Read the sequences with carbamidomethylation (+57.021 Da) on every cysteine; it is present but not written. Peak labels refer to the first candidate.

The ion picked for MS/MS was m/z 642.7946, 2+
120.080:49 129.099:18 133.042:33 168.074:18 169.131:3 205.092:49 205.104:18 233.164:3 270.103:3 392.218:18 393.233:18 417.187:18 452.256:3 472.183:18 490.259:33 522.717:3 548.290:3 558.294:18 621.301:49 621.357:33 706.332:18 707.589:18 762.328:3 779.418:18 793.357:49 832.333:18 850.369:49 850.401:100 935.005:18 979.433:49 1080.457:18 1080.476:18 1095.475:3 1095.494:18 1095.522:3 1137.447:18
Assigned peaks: 850.40 is y8, 120.08 is Imm-F, 205.09 is b2, 793.36 is y7, 979.43 is y9, 490.26 is y4, 417.19 is b4-18, 706.33 is y6, 1080.48 is y10
Top hit: FGTEGSTDDSLR
Estimated probability: 90%
Also possible: n/a
Calculated monoisotopic mass: 1283.5630 Da; Bonds covered: 6 of 11

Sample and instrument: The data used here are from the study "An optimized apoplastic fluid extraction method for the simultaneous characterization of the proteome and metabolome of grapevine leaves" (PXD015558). The biological source of the sample is Vitis vinifera. Protease used: trypsin. Which instrument? TripleTOF 6600.